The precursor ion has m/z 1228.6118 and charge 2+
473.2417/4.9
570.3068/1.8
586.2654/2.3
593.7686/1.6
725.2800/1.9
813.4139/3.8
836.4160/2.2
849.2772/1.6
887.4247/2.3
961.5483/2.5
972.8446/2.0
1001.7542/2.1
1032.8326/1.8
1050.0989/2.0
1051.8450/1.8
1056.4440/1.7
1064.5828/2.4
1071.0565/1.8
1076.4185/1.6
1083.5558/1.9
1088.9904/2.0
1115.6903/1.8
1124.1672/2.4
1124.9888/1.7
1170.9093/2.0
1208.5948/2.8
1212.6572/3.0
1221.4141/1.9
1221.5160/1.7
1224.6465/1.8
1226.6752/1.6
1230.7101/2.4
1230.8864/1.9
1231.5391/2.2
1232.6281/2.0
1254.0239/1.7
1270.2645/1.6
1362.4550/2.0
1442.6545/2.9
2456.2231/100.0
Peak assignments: 473.2417 = y3 +YYK, 836.4160 = y6 +SYI, 570.3068 = b5, 813.4139 = b7 +DQ, 2456.2231 = p
Leading candidate: LVEDLDQSTVMYLISYIYYK 0.60

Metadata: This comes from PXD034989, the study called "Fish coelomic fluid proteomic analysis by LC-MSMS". The peptides come from proteins digested with trypsin. What were the spectra measured on? timsTOF Pro.